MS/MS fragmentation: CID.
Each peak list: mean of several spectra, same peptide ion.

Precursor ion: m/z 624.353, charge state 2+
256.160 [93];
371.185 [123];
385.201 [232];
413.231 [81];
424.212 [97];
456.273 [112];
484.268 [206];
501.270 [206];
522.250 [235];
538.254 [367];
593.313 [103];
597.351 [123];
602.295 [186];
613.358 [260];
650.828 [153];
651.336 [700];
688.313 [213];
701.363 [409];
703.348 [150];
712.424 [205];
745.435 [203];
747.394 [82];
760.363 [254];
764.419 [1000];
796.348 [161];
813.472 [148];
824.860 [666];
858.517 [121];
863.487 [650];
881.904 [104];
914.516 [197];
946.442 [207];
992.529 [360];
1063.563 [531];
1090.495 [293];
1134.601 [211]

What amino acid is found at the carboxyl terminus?
Residue: lysine (K).

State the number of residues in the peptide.
Number of residues: 11.

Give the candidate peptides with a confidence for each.
LAAEVLLNNYK
Confidence: almost certain, 99%
Other candidates: none

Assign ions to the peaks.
{"764.419": "y6", "651.336": "y5", "863.487": "y7", "1063.563": "y9", "538.254": "y4", "992.529": "y8", "385.201": "b4", "1134.601": "y10", "484.268": "b5", "597.351": "b6", "371.185": "int AAEV", "456.273": "a5", "424.212": "y3", "256.160": "b3", "747.394": "y6-NH3", "413.231": "int AEVL"}

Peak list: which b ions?
b3, b4, b5 and b6.